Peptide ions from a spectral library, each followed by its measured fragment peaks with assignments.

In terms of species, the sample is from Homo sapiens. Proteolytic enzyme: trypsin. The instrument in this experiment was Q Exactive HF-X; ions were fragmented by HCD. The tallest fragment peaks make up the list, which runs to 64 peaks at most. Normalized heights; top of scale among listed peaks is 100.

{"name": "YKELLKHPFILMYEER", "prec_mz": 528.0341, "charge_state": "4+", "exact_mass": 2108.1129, "mass_to_charge": [147.044, 147.112, 158.092, 169.133, 173.128, 175.118, 183.113, 197.127, 199.179, 201.123, 215.139, 217.134, 220.607, 227.174, 228.133, 229.116, 244.092, 244.164, 245.128, 249.158, 267.113, 287.133, 292.164, 298.636, 304.160, 340.193, 347.678, 358.212, 376.889, 403.231, 414.583, 414.918, 415.193, 421.206, 433.203, 440.682, 485.279, 531.287, 564.831, 578.828, 580.320, 582.327, 596.267, 612.857, 621.375, 623.364, 623.830, 626.361, 635.370, 635.872, 677.916, 691.912, 692.415, 694.349, 727.304, 736.441, 757.422, 778.443, 807.430, 827.459, 840.386, 891.524, 894.508, 1811.345], "I": [5, 9, 7, 9, 9, 42, 7, 5, 12, 40, 5, 21, 5, 8, 12, 7, 7, 8, 17, 5, 5, 8, 13, 9, 51, 11, 5, 7, 25, 15, 5, 6, 8, 8, 48, 5, 7, 21, 15, 36, 5, 13, 100, 5, 15, 6, 8, 6, 35, 38, 9, 27, 48, 32, 50, 5, 7, 22, 13, 12, 12, 11, 6, 10], "ion": ["", "", "y1-NH3+", "", "", "y1+", "", "", "internal LL-CO", "", "", "internal PF-CO", "", "internal LL", "", "", "", "", "internal PF", "", "", "y2-NH3+", "b2+", "y4++", "y2+", "", "", "internal PFI", "", "", "", "", "y3-H2O+", "b3+", "y3+", "", "", "", "", "b9++", "", "", "y4+", "", "", "", "", "b10-H2O++", "b10++", "b10++ 13C", "", "b11++", "", "", "y5+", "", "b12++", "", "", "", "y6+", "", "b7-H2O+", ""]}
Confidence: 0.99

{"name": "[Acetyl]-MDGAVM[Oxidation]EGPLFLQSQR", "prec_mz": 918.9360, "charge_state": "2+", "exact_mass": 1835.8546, "mass_to_charge": [129.102, 136.075, 141.099, 145.183, 147.113, 150.610, 160.496, 166.085, 175.119, 175.594, 183.149, 190.051, 198.602, 211.143, 221.108, 230.083, 233.165, 242.147, 244.091, 244.164, 258.814, 277.085, 281.111, 289.085, 300.297, 300.695, 300.729, 300.867, 334.103, 346.105, 352.503, 352.941, 376.154, 390.209, 399.131, 417.143, 420.324, 507.548, 507.676, 516.209, 518.262, 631.342, 778.410, 794.133, 836.442, 849.434, 910.474, 929.453, 988.549, 1024.034, 1045.573, 1046.560, 1047.585, 1093.058, 1174.603, 1257.647, 1273.630, 1304.684, 1305.694, 1321.631, 1409.302, 1867.859, 1868.664, 1869.334], "I": [18, 29, 9, 8, 14, 10, 8, 10, 41, 10, 18, 13, 11, 17, 27, 8, 10, 8, 22, 10, 10, 14, 39, 17, 10, 8, 8, 8, 10, 99, 10, 9, 16, 36, 9, 100, 10, 8, 10, 33, 28, 29, 34, 8, 9, 8, 13, 8, 45, 11, 69, 25, 8, 9, 33, 18, 8, 8, 8, 29, 10, 18, 14, 19], "ion": ["", "", "", "", "", "", "", "", "y1+", "", "internal PL-CO", "", "", "internal PL", "", "", "", "internal LQ", "internal DGA", "", "", "internal M[Oxidation]E", "", "b2+", "", "", "", "", "internal M[Oxidation]EG", "b3+", "", "", "internal VM[Oxidation]E", "y3+", "b4-H2O+", "b4+", "", "", "", "b5+", "y4+", "y5+", "y6+", "", "", "", "", "", "y8+", "", "y9+", "", "", "", "y10+", "y11-CH4SO+", "", "", "", "y11+", "", "", "", ""]}
Confidence: 0.99